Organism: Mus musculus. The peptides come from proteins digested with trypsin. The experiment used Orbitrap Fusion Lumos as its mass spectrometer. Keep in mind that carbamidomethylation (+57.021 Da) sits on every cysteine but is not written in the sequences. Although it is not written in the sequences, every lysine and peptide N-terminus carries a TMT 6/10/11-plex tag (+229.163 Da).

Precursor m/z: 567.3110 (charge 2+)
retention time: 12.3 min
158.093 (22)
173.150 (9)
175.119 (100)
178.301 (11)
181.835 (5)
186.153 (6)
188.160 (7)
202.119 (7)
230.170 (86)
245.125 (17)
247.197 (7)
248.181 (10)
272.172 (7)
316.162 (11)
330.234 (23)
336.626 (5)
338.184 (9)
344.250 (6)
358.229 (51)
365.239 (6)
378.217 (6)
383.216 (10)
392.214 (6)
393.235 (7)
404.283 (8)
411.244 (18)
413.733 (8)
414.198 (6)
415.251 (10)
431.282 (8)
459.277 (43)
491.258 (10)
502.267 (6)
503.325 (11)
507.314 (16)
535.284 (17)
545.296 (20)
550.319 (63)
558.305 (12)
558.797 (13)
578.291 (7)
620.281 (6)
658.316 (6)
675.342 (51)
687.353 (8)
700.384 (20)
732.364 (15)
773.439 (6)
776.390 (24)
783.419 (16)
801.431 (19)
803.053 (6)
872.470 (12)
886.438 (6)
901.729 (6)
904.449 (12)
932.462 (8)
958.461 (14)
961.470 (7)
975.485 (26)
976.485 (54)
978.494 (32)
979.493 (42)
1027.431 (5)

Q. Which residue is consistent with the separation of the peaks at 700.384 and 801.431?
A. A residue mass of 101.048, that of threonine (T), matches the observed gap of 101.047.

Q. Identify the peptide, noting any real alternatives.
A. QTPSGTASR
Reliability: very strong, 99%

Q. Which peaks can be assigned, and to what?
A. 175.119 y1 | 491.258 y5 | 578.291 y6 | 675.342 y7 | 776.390 y8 | 358.229 b1 | 459.277 b2 | 700.384 b5 | 801.431 b6 | 872.470 b7 | 158.093 y1-NH3 | 245.125 y2-NH3 | 316.162 y3-NH3 | 658.316 y7-NH3 | 783.419 b6-H2O | 330.234 a1 | 431.282 a2 | 773.439 a6 | 558.305 precursor-H2O^2 | 558.797 precursor-NH3^2 | 414.198 int(PSGTA) | 230.170 tag ion

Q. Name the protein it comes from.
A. Protein bassoon (Bsn, O88737), residues 3775 to 3783.